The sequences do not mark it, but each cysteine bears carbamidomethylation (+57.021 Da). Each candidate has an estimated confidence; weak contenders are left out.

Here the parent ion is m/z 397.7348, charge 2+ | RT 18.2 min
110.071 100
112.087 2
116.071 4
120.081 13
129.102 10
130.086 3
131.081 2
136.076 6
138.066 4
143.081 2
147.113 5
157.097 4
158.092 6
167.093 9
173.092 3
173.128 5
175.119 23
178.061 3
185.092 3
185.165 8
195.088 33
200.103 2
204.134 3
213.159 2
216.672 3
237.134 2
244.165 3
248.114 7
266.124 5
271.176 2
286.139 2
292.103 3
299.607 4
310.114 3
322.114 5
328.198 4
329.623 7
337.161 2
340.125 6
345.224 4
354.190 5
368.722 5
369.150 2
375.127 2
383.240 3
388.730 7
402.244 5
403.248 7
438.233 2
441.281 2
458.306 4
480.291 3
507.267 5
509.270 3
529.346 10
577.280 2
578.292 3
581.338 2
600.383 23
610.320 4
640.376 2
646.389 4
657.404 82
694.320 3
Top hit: HGAALGLR, 0.99
Calculated mass: 793.4559 Da; Mass error: -1.0 ppm; Backbone bonds with an ion: 7 of 7; Protein: TATA-binding protein-associated factor mot1 (A0A0F7SPY1); Protein's organism: Phaffia rhodozyma; Measured neutral mass: 793.455 Da
Annotated peaks: H immonium at 110.071; R-NH3 immonium at 112.087; AA internal at 143.081; y1-NH3 at 158.092; a2 at 167.093; y1 at 175.119; b2 at 195.088; GAA internal at 200.103; b3-H2O at 248.114; b3 at 266.124; y2-NH3 at 271.176; y3-NH3 at 328.198; b4 at 337.161; y3 at 345.224; parent-H2O 2+ at 388.730; y4-NH3 at 441.281; y4 at 458.306; b6 at 507.267; y5 at 529.346; y6 at 600.383; y7-NH3 at 640.376; y7 at 657.404

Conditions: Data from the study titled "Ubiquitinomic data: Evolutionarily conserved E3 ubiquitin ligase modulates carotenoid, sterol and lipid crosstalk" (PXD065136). Sample species: Phaffia rhodozyma. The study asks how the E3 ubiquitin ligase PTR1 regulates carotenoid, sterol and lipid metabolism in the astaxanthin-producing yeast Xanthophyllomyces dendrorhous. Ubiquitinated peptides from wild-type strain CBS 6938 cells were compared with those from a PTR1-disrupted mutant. Conditions of this sample: strain: CBS 6938; material: cells; time: 12 h culture; extract: K-ε-GG ubiquitin remnant peptide enrichment. Peptides were generated by digestion with trypsin. Mass spectrometer Q Exactive HF-X, fragmentation HCD.